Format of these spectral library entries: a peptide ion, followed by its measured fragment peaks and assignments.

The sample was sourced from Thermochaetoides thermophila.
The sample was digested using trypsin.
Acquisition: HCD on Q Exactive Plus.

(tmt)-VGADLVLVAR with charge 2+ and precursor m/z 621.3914
m=1087.659;h=53.8
m=1084.649;h=50.0
m=1083.650;h=19.0
m=1012.614;h=15.0
m=996.628;h=11.2 (b8)
m=954.581;h=29.6
m=913.546;h=44.1 (y9)
m=897.562;h=32.6 (b7)
m=866.591;h=13.6
m=845.492;h=13.7
m=839.555;h=15.6
m=784.476;h=45.5 (b6)
m=782.530;h=13.3
m=725.513;h=18.1
m=718.466;h=21.1
m=685.407;h=32.7 (b5)
m=670.458;h=38.3 (y6)
m=668.490;h=46.4
m=645.376;h=46.9
m=617.418;h=27.7
m=572.323;h=41.3 (b4)
m=569.421;h=18.1
m=555.406;h=36.2
m=530.349;h=53.5
m=528.317;h=15.3
m=518.349;h=100.0
m=473.327;h=24.9
m=456.338;h=16.7
m=454.312;h=14.5
m=447.312;h=51.9
m=442.321;h=15.1
m=424.794;h=11.3
m=376.275;h=49.4
m=369.277;h=28.7
m=343.253;h=12.7
m=329.238;h=15.5 (b1)
m=301.243;h=16.6 (a1)
m=248.180;h=12.4
m=230.170;h=62.0 (intact tag)
m=175.119;h=35.9 (y1)
Chance of being right: 0.99

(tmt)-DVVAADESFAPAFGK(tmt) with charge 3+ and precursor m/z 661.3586
m=1234.613;h=14.1 (b10)
m=1163.575;h=10.7 (b9)
m=1145.565;h=6.9 (b9-H2O)
m=1135.573;h=5.3 (a9)
m=1016.507;h=30.6 (b8)
m=998.496;h=50.6 (b8-H2O)
m=929.475;h=18.2 (b7)
m=909.433;h=4.4
m=891.424;h=4.3
m=863.499;h=3.5
m=819.491;h=12.0 (y6)
m=800.433;h=36.4 (b6)
m=748.453;h=100.0 (y5)
m=747.454;h=4.3
m=685.406;h=29.2 (b5)
m=663.385;h=12.4
m=651.401;h=25.1 (y4)
m=614.370;h=28.7 (b4)
m=580.364;h=44.2 (y3)
m=576.659;h=3.6
m=543.332;h=22.5 (b3)
m=508.756;h=3.9
m=499.753;h=4.2
m=465.241;h=3.7
m=444.264;h=6.7 (b2)
m=433.296;h=35.5 (y2)
m=376.274;h=14.6 (y1)
m=374.730;h=21.6 (y5 2+)
m=345.196;h=3.7 (b1)
m=343.207;h=4.8
m=314.097;h=11.0
m=258.107;h=4.5 (int. AAD)
m=248.180;h=4.8
m=245.076;h=7.5 (int. DE)
m=230.169;h=11.2 (intact tag)
m=173.464;h=9.9
m=169.097;h=22.0 (int. AP)
m=141.102;h=11.5 (int. AP-CO)
m=120.080;h=49.8 (F immonium)
m=110.071;h=3.7
Chance of being right: 0.99

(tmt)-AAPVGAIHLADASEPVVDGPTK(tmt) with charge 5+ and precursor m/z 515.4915
m=845.493;h=23.1 (y6)
m=827.481;h=17.6 (y6-H2O)
m=809.508;h=74.0 (b7)
m=766.916;h=26.4 (b14 2+)
m=757.911;h=28.6
m=746.424;h=42.3 (y5)
m=728.413;h=31.4 (y5-H2O)
m=702.395;h=20.4 (b13 2+)
m=696.423;h=46.9 (b6)
m=693.390;h=75.2 (b13-H2O 2+)
m=658.879;h=50.7 (b12 2+)
m=631.395;h=51.1 (y4)
m=625.387;h=13.1 (b5)
m=623.360;h=100.0 (b11 2+)
m=613.386;h=28.3 (y4-H2O)
m=574.375;h=31.8 (y3)
m=565.847;h=32.7 (b10 2+)
m=556.365;h=10.3 (y3-H2O)
m=530.328;h=43.4 (b9 2+)
m=521.311;h=17.0 (y8 2+)
m=512.305;h=12.0 (y8-H2O 2+)
m=487.307;h=21.9
m=477.322;h=52.1 (y2)
m=473.786;h=84.8 (b8 2+)
m=459.312;h=11.2 (y2-H2O)
m=437.213;h=10.6 (int. HLAD)
m=411.222;h=14.8 (int. PVVD)
m=376.275;h=61.4 (y1)
m=372.243;h=83.3 (b2)
m=341.872;h=23.2
m=307.196;h=16.1 (y4-H2O 2+)
m=287.691;h=17.3 (y3 2+)
m=248.180;h=10.6
m=235.152;h=10.3
m=230.170;h=17.8 (intact tag)
m=199.071;h=10.8
m=197.128;h=46.5 (int. PV)
m=171.149;h=10.7
m=169.133;h=63.5 (int. PV-CO)
m=110.071;h=45.3 (H immonium)
Chance of being right: 0.99

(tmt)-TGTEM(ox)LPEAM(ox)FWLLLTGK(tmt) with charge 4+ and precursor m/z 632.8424
m=1322.612;h=8.7 (b10)
m=1175.581;h=9.5 (b9)
m=1004.493;h=7.2
m=891.406;h=13.8
m=878.447;h=69.6 (b6)
m=873.599;h=11.4 (y6)
m=850.453;h=9.5 (a6)
m=828.389;h=8.1
m=814.450;h=8.9 (b6-CH4SO)
m=778.324;h=10.4 (int. PEAM(ox)FW)
m=765.363;h=58.3 (b5)
m=760.513;h=27.3 (y5)
m=750.325;h=8.3
m=733.408;h=7.2
m=710.362;h=10.7
m=701.364;h=13.1 (b5-CH4SO)
m=670.452;h=11.4
m=669.447;h=8.7
m=662.426;h=7.8
m=662.317;h=11.4
m=661.811;h=9.7
m=647.426;h=46.9 (y4)
m=629.417;h=7.3 (y4-H2O)
m=618.328;h=37.8 (b4)
m=592.241;h=13.3 (int. PEAM(ox)F)
m=588.293;h=16.4
m=534.344;h=100.0 (y3)
m=491.300;h=10.2
m=447.312;h=10.8
m=445.174;h=16.5 (int. PEAM(ox))
m=433.296;h=72.4 (y2)
m=376.275;h=36.5 (y1)
m=374.179;h=42.3
m=298.139;h=11.0 (int. PEA)
m=255.134;h=7.4
m=230.169;h=7.9 (intact tag)
m=173.470;h=42.5
m=173.461;h=9.9
m=159.091;h=33.5 (W immonium)
m=120.080;h=16.5 (F immonium)
Chance of being right: 0.99